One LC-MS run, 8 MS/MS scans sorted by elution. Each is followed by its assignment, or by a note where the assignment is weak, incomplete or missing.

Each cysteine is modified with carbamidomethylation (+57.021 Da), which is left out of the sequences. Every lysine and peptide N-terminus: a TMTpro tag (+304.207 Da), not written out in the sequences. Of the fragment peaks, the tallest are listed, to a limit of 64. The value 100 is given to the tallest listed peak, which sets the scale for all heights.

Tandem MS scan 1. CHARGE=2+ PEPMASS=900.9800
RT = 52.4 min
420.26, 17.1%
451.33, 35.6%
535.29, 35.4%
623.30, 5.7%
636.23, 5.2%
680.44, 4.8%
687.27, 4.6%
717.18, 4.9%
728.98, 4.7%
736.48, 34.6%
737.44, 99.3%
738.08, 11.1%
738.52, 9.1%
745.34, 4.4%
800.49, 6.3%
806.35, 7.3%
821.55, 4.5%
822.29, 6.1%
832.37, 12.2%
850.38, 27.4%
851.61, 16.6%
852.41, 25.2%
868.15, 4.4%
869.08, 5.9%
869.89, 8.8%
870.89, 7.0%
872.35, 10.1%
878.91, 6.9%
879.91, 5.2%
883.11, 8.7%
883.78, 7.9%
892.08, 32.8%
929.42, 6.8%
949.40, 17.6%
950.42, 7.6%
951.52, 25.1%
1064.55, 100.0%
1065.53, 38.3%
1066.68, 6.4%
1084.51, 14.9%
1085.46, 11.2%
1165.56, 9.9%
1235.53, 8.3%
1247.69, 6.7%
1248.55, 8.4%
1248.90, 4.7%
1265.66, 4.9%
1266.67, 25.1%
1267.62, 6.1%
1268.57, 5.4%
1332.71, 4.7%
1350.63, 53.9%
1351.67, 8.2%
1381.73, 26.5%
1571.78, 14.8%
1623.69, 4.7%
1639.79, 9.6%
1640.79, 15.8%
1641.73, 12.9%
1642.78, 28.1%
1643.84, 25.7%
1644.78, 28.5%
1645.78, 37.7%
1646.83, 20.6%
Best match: DDTTIVDGGGN(+0.98)K
Confidence in the match: secure
Other candidates: none in contention
Elemental formula: C63[13C]14H127N15[15N]4O29
Intensity explained: 59%
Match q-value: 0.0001
Peak labels:
420.26, 17.1% b1+
451.33, 35.6% y1+
535.29, 35.4% b2+
623.30, 5.7% y3+
636.23, 5.2% b3+
680.44, 4.8% y4+
687.27, 4.6% ?
717.18, 4.9% ?
728.98, 4.7% ?
736.48, 34.6% ?
737.44, 99.3% y5+
738.08, 11.1% ?
738.52, 9.1% ?
745.34, 4.4% ?
800.49, 6.3% ?
806.35, 7.3% ?
821.55, 4.5% ?
822.29, 6.1% ?
832.37, 12.2% b5-H2O+
850.38, 27.4% b5+
851.61, 16.6% ?
852.41, 25.2% y6+
868.15, 4.4% ?
869.08, 5.9% ?
869.89, 8.8% ?
870.89, 7.0% ?
872.35, 10.1% ?
878.91, 6.9% ?
879.91, 5.2% ?
883.11, 8.7% ?
883.78, 7.9% ?
892.08, 32.8% precursor-H2O++
929.42, 6.8% ?
949.40, 17.6% b6+
950.42, 7.6% b6+ 13C
951.52, 25.1% y7+
1064.55, 100.0% y8+
1065.53, 38.3% y8+ 13C
1066.68, 6.4% ?
1084.51, 14.9% ?
1085.46, 11.2% ?
1165.56, 9.9% y9+
1235.53, 8.3% b10+
1247.69, 6.7% ?
1248.55, 8.4% ?
1248.90, 4.7% ?
1265.66, 4.9% ?
1266.67, 25.1% y10+
1267.62, 6.1% y10+ 13C
1268.57, 5.4% ?
1332.71, 4.7% b11-H2O+
1350.63, 53.9% b11+
1351.67, 8.2% b11+ 13C
1381.73, 26.5% y11+
1571.78, 14.8% ?
1623.69, 4.7% ?
1639.79, 9.6% ?
1640.79, 15.8% ?
1641.73, 12.9% ?
1642.78, 28.1% ?
1643.84, 25.7% ?
1644.78, 28.5% ?
1645.78, 37.7% ?
1646.83, 20.6% ?

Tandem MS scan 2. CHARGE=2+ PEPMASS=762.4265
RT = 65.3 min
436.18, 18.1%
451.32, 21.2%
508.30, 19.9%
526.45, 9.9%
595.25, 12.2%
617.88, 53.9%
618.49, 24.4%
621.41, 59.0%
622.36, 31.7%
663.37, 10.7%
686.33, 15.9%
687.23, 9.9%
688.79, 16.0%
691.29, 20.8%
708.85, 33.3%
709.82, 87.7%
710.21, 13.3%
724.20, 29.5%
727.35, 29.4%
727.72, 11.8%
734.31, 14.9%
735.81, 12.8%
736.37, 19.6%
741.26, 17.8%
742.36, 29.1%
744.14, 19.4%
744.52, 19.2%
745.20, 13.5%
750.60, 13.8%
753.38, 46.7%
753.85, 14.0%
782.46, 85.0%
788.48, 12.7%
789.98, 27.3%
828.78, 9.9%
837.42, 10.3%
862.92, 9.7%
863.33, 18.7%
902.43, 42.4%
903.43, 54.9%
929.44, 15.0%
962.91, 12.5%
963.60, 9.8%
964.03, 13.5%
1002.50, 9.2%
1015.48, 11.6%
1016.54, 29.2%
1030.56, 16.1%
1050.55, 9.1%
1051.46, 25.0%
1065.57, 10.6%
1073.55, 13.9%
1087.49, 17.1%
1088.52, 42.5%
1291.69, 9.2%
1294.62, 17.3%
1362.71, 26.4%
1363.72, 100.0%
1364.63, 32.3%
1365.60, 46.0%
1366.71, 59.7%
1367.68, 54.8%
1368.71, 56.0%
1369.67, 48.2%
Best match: MSYTDLGK isolated at M+1
Confidence in the match: probable
Other candidates: none in contention
Elemental formula: C55[13C]14H113N11[15N]4O20S
Intensity explained: 16%
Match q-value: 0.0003
Peak labels:
436.18, 18.1% b1+
451.32, 21.2% y1+
508.30, 19.9% y2+
526.45, 9.9% ?
595.25, 12.2% ?
617.88, 53.9% ?
618.49, 24.4% ?
621.41, 59.0% y3+
622.36, 31.7% y3+ 13C
663.37, 10.7% ?
686.33, 15.9% b3+
687.23, 9.9% ?
688.79, 16.0% ?
691.29, 20.8% ?
708.85, 33.3% ?
709.82, 87.7% ?
710.21, 13.3% ?
724.20, 29.5% ?
727.35, 29.4% ?
727.72, 11.8% ?
734.31, 14.9% ?
735.81, 12.8% ?
736.37, 19.6% y4+
741.26, 17.8% ?
742.36, 29.1% ?
744.14, 19.4% ?
744.52, 19.2% ?
745.20, 13.5% ?
750.60, 13.8% ?
753.38, 46.7% ?
753.85, 14.0% ?
782.46, 85.0% ?
788.48, 12.7% ?
789.98, 27.3% ?
828.78, 9.9% ?
837.42, 10.3% y5+
862.92, 9.7% ?
863.33, 18.7% ?
902.43, 42.4% b5+
903.43, 54.9% ?
929.44, 15.0% ?
962.91, 12.5% ?
963.60, 9.8% ?
964.03, 13.5% ?
1002.50, 9.2% ?
1015.48, 11.6% b6+
1016.54, 29.2% ?
1030.56, 16.1% ?
1050.55, 9.1% ?
1051.46, 25.0% ?
1065.57, 10.6% ?
1073.55, 13.9% ?
1087.49, 17.1% y7+
1088.52, 42.5% ?
1291.69, 9.2% ?
1294.62, 17.3% ?
1362.71, 26.4% ?
1363.72, 100.0% ?
1364.63, 32.3% ?
1365.60, 46.0% ?
1366.71, 59.7% ?
1367.68, 54.8% ?
1368.71, 56.0% ?
1369.67, 48.2% ?

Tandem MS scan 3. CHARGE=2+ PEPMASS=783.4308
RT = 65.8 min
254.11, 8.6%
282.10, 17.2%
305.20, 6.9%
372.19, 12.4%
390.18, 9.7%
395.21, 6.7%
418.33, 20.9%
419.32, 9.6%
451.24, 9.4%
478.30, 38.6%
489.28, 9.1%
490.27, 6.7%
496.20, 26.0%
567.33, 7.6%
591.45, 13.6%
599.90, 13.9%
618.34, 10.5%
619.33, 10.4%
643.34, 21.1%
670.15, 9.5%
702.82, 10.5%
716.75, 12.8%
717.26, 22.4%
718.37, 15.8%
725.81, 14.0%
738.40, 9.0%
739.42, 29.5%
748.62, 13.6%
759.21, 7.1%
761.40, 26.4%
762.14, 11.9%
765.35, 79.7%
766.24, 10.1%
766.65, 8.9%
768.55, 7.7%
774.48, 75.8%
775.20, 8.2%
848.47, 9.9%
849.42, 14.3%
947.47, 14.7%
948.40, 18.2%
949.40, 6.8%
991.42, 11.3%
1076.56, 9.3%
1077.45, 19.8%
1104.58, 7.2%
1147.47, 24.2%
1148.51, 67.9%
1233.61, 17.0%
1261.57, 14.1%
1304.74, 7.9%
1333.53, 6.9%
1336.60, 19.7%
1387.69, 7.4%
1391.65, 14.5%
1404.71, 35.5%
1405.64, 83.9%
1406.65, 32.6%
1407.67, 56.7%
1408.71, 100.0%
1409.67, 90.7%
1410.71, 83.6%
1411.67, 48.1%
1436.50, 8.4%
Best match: LAETEAALEASR isolated at M+1
Confidence in the match: outside chance
Other candidates: none in contention
Peak labels:
254.11, 8.6% ?
282.10, 17.2% ?
305.20, 6.9% ?
372.19, 12.4% ?
390.18, 9.7% a1+
395.21, 6.7% ?
418.33, 20.9% b1+
419.32, 9.6% ?
451.24, 9.4% ?
478.30, 38.6% ?
489.28, 9.1% b2+
490.27, 6.7% ?
496.20, 26.0% ?
567.33, 7.6% ?
591.45, 13.6% ?
599.90, 13.9% ?
618.34, 10.5% b3+
619.33, 10.4% ?
643.34, 21.1% ?
670.15, 9.5% ?
702.82, 10.5% ?
716.75, 12.8% ?
717.26, 22.4% y7+
718.37, 15.8% ?
725.81, 14.0% ?
738.40, 9.0% ?
739.42, 29.5% ?
748.62, 13.6% ?
759.21, 7.1% ?
761.40, 26.4% ?
762.14, 11.9% ?
765.35, 79.7% ?
766.24, 10.1% ?
766.65, 8.9% ?
768.55, 7.7% ?
774.48, 75.8% ?
775.20, 8.2% ?
848.47, 9.9% b5+
849.42, 14.3% ?
947.47, 14.7% y9+
948.40, 18.2% ?
949.40, 6.8% ?
991.42, 11.3% ?
1076.56, 9.3% y10+
1077.45, 19.8% ?
1104.58, 7.2% ?
1147.47, 24.2% y11+
1148.51, 67.9% ?
1233.61, 17.0% ?
1261.57, 14.1% ?
1304.74, 7.9% ?
1333.53, 6.9% ?
1336.60, 19.7% ?
1387.69, 7.4% ?
1391.65, 14.5% ?
1404.71, 35.5% ?
1405.64, 83.9% ?
1406.65, 32.6% ?
1407.67, 56.7% ?
1408.71, 100.0% ?
1409.67, 90.7% ?
1410.71, 83.6% ?
1411.67, 48.1% ?
1436.50, 8.4% ?

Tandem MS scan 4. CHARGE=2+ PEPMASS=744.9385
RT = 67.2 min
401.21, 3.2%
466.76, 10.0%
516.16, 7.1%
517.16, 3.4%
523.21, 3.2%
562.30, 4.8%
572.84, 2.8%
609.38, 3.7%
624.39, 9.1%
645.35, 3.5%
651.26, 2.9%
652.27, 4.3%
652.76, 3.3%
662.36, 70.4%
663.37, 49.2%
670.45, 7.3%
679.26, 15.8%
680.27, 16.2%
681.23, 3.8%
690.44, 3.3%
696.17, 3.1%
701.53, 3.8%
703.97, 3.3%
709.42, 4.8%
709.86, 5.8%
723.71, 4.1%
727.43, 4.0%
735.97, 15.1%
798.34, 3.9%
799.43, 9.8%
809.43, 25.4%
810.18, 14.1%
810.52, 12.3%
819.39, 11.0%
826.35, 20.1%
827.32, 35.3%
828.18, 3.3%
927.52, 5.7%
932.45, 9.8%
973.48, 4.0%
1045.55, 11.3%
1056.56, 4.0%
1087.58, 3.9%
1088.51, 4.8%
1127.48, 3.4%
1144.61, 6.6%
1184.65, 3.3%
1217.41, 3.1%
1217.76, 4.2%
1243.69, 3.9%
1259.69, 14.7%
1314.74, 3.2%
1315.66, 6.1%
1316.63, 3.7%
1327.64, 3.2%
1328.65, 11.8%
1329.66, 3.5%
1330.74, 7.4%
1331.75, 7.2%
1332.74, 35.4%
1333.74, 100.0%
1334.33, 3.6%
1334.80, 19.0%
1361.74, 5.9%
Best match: GAEQELIVVAR
Confidence in the match: probable
Other candidates: none in contention
Elemental formula: C59[13C]7H114N16[15N]2O20
Intensity explained: 24%
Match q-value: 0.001
Peak labels:
401.21, 3.2% ?
466.76, 10.0% ?
516.16, 7.1% ?
517.16, 3.4% ?
523.21, 3.2% ?
562.30, 4.8% b3+
572.84, 2.8% ?
609.38, 3.7% ?
624.39, 9.1% ?
645.35, 3.5% ?
651.26, 2.9% ?
652.27, 4.3% ?
652.76, 3.3% ?
662.36, 70.4% a4+
663.37, 49.2% ?
670.45, 7.3% y6+
679.26, 15.8% ?
680.27, 16.2% ?
681.23, 3.8% ?
690.44, 3.3% b4+
696.17, 3.1% ?
701.53, 3.8% ?
703.97, 3.3% ?
709.42, 4.8% ?
709.86, 5.8% ?
723.71, 4.1% ?
727.43, 4.0% ?
735.97, 15.1% precursor-H2O++
798.34, 3.9% ?
799.43, 9.8% y7+
809.43, 25.4% ?
810.18, 14.1% ?
810.52, 12.3% ?
819.39, 11.0% b5+
826.35, 20.1% ?
827.32, 35.3% ?
828.18, 3.3% ?
927.52, 5.7% y8+
932.45, 9.8% b6+
973.48, 4.0% ?
1045.55, 11.3% b7+
1056.56, 4.0% y9+
1087.58, 3.9% ?
1088.51, 4.8% ?
1127.48, 3.4% ?
1144.61, 6.6% b8+
1184.65, 3.3% ?
1217.41, 3.1% ?
1217.76, 4.2% ?
1243.69, 3.9% b9+
1259.69, 14.7% ?
1314.74, 3.2% b10+
1315.66, 6.1% ?
1316.63, 3.7% ?
1327.64, 3.2% ?
1328.65, 11.8% ?
1329.66, 3.5% ?
1330.74, 7.4% ?
1331.75, 7.2% ?
1332.74, 35.4% ?
1333.74, 100.0% ?
1334.33, 3.6% ?
1334.80, 19.0% ?
1361.74, 5.9% ?

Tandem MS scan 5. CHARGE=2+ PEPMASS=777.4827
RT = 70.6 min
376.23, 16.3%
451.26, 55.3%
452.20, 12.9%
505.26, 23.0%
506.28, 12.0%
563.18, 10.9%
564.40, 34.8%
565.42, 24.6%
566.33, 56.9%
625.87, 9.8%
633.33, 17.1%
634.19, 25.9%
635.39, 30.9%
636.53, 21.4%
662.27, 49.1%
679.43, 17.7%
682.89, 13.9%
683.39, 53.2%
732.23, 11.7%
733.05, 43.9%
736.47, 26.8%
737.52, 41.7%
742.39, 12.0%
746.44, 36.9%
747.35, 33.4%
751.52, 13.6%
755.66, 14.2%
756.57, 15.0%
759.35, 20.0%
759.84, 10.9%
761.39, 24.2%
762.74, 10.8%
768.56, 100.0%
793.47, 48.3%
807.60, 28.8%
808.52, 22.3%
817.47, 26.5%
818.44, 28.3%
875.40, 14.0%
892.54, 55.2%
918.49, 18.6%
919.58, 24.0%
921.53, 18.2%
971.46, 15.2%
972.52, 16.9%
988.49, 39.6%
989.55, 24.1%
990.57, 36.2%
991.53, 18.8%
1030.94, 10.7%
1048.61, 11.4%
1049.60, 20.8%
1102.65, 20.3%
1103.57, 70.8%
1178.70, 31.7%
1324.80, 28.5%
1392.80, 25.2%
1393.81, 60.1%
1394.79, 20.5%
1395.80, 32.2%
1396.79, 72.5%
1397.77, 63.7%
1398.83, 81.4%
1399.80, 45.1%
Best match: AEQLATALK isolated at M+1
Confidence in the match: secure
Other candidates: none in contention
Elemental formula: C57[13C]14H123N13[15N]4O20
Intensity explained: 20%
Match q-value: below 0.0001
Peak labels:
376.23, 16.3% b1+
451.26, 55.3% y1+
452.20, 12.9% y1+ 13C
505.26, 23.0% b2+
506.28, 12.0% ?
563.18, 10.9% ?
564.40, 34.8% y2+
565.42, 24.6% ?
566.33, 56.9% ?
625.87, 9.8% ?
633.33, 17.1% b3+
634.19, 25.9% ?
635.39, 30.9% y3+
636.53, 21.4% ?
662.27, 49.1% ?
679.43, 17.7% ?
682.89, 13.9% ?
683.39, 53.2% ?
732.23, 11.7% ?
733.05, 43.9% ?
736.47, 26.8% y4+
737.52, 41.7% ?
742.39, 12.0% ?
746.44, 36.9% b4+
747.35, 33.4% ?
751.52, 13.6% ?
755.66, 14.2% ?
756.57, 15.0% ?
759.35, 20.0% ?
759.84, 10.9% ?
761.39, 24.2% ?
762.74, 10.8% ?
768.56, 100.0% ?
793.47, 48.3% ?
807.60, 28.8% y5+
808.52, 22.3% ?
817.47, 26.5% b5+
818.44, 28.3% ?
875.40, 14.0% ?
892.54, 55.2% ?
918.49, 18.6% b6+
919.58, 24.0% ?
921.53, 18.2% ?
971.46, 15.2% b7-H2O+
972.52, 16.9% b7-NH3+
988.49, 39.6% ?
989.55, 24.1% ?
990.57, 36.2% ?
991.53, 18.8% ?
1030.94, 10.7% ?
1048.61, 11.4% y7+
1049.60, 20.8% ?
1102.65, 20.3% b8+
1103.57, 70.8% ?
1178.70, 31.7% ?
1324.80, 28.5% ?
1392.80, 25.2% ?
1393.81, 60.1% ?
1394.79, 20.5% ?
1395.80, 32.2% ?
1396.79, 72.5% ?
1397.77, 63.7% ?
1398.83, 81.4% ?
1399.80, 45.1% ?

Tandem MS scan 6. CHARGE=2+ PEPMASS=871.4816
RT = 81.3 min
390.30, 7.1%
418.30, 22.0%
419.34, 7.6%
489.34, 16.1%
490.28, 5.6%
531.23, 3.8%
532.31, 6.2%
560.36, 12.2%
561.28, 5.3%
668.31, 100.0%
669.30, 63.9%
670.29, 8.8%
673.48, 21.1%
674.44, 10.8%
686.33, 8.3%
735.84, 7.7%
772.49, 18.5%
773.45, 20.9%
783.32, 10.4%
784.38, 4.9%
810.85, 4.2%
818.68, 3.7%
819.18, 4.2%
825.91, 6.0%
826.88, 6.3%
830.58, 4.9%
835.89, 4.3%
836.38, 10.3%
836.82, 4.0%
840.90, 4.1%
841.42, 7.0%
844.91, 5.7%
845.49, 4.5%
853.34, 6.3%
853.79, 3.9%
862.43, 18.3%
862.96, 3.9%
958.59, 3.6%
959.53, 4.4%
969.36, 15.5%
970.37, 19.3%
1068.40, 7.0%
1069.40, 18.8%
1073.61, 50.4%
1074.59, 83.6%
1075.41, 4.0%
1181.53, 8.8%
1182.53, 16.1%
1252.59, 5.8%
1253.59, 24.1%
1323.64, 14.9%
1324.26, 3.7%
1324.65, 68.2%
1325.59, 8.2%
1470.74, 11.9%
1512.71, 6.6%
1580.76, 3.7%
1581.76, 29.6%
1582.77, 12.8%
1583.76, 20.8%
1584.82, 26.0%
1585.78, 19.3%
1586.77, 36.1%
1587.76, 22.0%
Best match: IAALVWDHCVPR isolated at M+1
Confidence in the match: secure
Other candidates: none in contention
Elemental formula: C73[13C]7H126N20[15N]2O19S
Intensity explained: 35%
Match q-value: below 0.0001
Peak labels:
390.30, 7.1% a1+
418.30, 22.0% b1+
419.34, 7.6% b1+ 13C
489.34, 16.1% b2+
490.28, 5.6% b2+ 13C
531.23, 3.8% y4+
532.31, 6.2% a3+
560.36, 12.2% b3+
561.28, 5.3% b3+ 13C
668.31, 100.0% y5+
669.30, 63.9% ?
670.29, 8.8% ?
673.48, 21.1% b4+
674.44, 10.8% b4+ 13C
686.33, 8.3% ?
735.84, 7.7% ?
772.49, 18.5% b5+
773.45, 20.9% ?
783.32, 10.4% y6+
784.38, 4.9% y6+ 13C
810.85, 4.2% ?
818.68, 3.7% ?
819.18, 4.2% ?
825.91, 6.0% ?
826.88, 6.3% ?
830.58, 4.9% ?
835.89, 4.3% ?
836.38, 10.3% ?
836.82, 4.0% ?
840.90, 4.1% ?
841.42, 7.0% ?
844.91, 5.7% ?
845.49, 4.5% ?
853.34, 6.3% ?
853.79, 3.9% ?
862.43, 18.3% ?
862.96, 3.9% ?
958.59, 3.6% b6+
959.53, 4.4% ?
969.36, 15.5% y7+
970.37, 19.3% ?
1068.40, 7.0% y8+
1069.40, 18.8% ?
1073.61, 50.4% b7+
1074.59, 83.6% ?
1075.41, 4.0% ?
1181.53, 8.8% y9+
1182.53, 16.1% ?
1252.59, 5.8% y10+
1253.59, 24.1% ?
1323.64, 14.9% y11+
1324.26, 3.7% ?
1324.65, 68.2% ?
1325.59, 8.2% ?
1470.74, 11.9% ?
1512.71, 6.6% ?
1580.76, 3.7% ?
1581.76, 29.6% ?
1582.77, 12.8% ?
1583.76, 20.8% ?
1584.82, 26.0% ?
1585.78, 19.3% ?
1586.77, 36.1% ?
1587.76, 22.0% ?

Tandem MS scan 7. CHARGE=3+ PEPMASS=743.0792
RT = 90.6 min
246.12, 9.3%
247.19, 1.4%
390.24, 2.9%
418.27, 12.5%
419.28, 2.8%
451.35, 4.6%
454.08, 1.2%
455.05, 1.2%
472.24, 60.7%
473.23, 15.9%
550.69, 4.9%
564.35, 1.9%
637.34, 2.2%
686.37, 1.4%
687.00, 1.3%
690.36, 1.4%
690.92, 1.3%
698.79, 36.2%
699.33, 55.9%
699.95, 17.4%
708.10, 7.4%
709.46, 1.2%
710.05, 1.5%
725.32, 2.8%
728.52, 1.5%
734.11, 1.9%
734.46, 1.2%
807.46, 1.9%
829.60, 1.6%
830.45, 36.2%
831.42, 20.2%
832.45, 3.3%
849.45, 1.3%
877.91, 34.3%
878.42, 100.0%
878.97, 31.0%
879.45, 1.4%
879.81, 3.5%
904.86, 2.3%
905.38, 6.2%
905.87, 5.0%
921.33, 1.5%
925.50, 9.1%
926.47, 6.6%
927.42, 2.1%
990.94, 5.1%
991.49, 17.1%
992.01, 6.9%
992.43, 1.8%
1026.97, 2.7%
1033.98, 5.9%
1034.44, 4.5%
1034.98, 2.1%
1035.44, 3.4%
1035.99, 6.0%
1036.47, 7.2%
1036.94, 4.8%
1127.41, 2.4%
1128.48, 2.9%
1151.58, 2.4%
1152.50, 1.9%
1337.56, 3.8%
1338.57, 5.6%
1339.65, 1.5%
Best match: IPTVDLRPWLSGDPEAR isolated at M+1
Confidence in the match: favoured
Other candidates: none in contention
Peak labels:
246.12, 9.3% y2+
247.19, 1.4% ?
390.24, 2.9% a1+
418.27, 12.5% b1+
419.28, 2.8% b1+ 13C
451.35, 4.6% ?
454.08, 1.2% ?
455.05, 1.2% ?
472.24, 60.7% y4+
473.23, 15.9% y4+ 13C
550.69, 4.9% ?
564.35, 1.9% ?
637.34, 2.2% ?
686.37, 1.4% ?
687.00, 1.3% ?
690.36, 1.4% ?
690.92, 1.3% ?
698.79, 36.2% ?
699.33, 55.9% y12++
699.95, 17.4% ?
708.10, 7.4% ?
709.46, 1.2% ?
710.05, 1.5% ?
725.32, 2.8% ?
728.52, 1.5% ?
734.11, 1.9% ?
734.46, 1.2% ?
807.46, 1.9% ?
829.60, 1.6% ?
830.45, 36.2% b5+
831.42, 20.2% b5+ 13C
832.45, 3.3% ?
849.45, 1.3% ?
877.91, 34.3% ?
878.42, 100.0% b13++
878.97, 31.0% ?
879.45, 1.4% ?
879.81, 3.5% ?
904.86, 2.3% y16++
905.38, 6.2% ?
905.87, 5.0% ?
921.33, 1.5% ?
925.50, 9.1% b6-H2O+
926.47, 6.6% ?
927.42, 2.1% ?
990.94, 5.1% ?
991.49, 17.1% b15++
992.01, 6.9% ?
992.43, 1.8% ?
1026.97, 2.7% ?
1033.98, 5.9% ?
1034.44, 4.5% ?
1034.98, 2.1% ?
1035.44, 3.4% ?
1035.99, 6.0% ?
1036.47, 7.2% ?
1036.94, 4.8% ?
1127.41, 2.4% y10+
1128.48, 2.9% ?
1151.58, 2.4% ?
1152.50, 1.9% ?
1337.56, 3.8% ?
1338.57, 5.6% ?
1339.65, 1.5% ?

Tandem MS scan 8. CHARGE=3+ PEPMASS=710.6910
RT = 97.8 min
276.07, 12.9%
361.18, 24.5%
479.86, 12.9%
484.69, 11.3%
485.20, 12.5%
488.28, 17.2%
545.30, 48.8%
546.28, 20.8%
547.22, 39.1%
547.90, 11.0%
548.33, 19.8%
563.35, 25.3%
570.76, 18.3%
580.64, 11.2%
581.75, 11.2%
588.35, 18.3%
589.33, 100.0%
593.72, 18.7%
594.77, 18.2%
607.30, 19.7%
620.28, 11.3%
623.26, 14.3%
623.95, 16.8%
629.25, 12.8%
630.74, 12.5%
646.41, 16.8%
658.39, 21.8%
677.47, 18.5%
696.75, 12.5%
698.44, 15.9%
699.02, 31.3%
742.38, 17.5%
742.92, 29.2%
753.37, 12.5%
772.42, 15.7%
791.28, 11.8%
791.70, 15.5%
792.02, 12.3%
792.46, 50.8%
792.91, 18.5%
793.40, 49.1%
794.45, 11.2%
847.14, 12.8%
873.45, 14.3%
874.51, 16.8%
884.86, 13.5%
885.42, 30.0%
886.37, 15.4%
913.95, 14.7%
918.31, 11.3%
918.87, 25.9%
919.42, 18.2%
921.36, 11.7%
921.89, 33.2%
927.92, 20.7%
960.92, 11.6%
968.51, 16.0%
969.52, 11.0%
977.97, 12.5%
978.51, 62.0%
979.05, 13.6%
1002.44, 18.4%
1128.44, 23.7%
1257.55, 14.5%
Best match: AGDEISVSCLFVWGER isolated at M+1
Confidence in the match: favoured
Other candidates: none in contention
Peak labels:
276.07, 12.9% ?
361.18, 24.5% y3+
479.86, 12.9% ?
484.69, 11.3% ?
485.20, 12.5% ?
488.28, 17.2% ?
545.30, 48.8% ?
546.28, 20.8% ?
547.22, 39.1% y4+
547.90, 11.0% ?
548.33, 19.8% ?
563.35, 25.3% ?
570.76, 18.3% ?
580.64, 11.2% ?
581.75, 11.2% ?
588.35, 18.3% ?
589.33, 100.0% ?
593.72, 18.7% ?
594.77, 18.2% ?
607.30, 19.7% ?
620.28, 11.3% ?
623.26, 14.3% ?
623.95, 16.8% ?
629.25, 12.8% ?
630.74, 12.5% ?
646.41, 16.8% y5+
658.39, 21.8% ?
677.47, 18.5% b4+
696.75, 12.5% ?
698.44, 15.9% ?
699.02, 31.3% ?
742.38, 17.5% b11++
742.92, 29.2% ?
753.37, 12.5% ?
772.42, 15.7% b5-H2O+
791.28, 11.8% ?
791.70, 15.5% y13++ or b12++
792.02, 12.3% ?
792.46, 50.8% ?
792.91, 18.5% ?
793.40, 49.1% y6+
794.45, 11.2% y6+ 13C
847.14, 12.8% ?
873.45, 14.3% ?
874.51, 16.8% ?
884.86, 13.5% ?
885.42, 30.0% b13++
886.37, 15.4% ?
913.95, 14.7% b14++
918.31, 11.3% ?
918.87, 25.9% ?
919.42, 18.2% ?
921.36, 11.7% ?
921.89, 33.2% ?
927.92, 20.7% ?
960.92, 11.6% ?
968.51, 16.0% ?
969.52, 11.0% ?
977.97, 12.5% b15++
978.51, 62.0% ?
979.05, 13.6% ?
1002.44, 18.4% ?
1128.44, 23.7% ?
1257.55, 14.5% ?

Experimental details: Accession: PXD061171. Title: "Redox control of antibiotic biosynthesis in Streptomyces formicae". Taxon: Streptomyces formicae. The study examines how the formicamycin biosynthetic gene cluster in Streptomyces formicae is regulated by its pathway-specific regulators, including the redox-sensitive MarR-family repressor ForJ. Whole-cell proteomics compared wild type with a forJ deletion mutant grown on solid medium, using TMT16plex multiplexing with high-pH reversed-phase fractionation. Experimental condition: material: whole-cell biomass; medium: SFM agar; time: 5 days growth. Enzymatic digestion was performed using trypsin. Fragmentation was carried out by CID, with Orbitrap Eclipse as the instrument. Fragment m/z values are accurate only to about 0.5.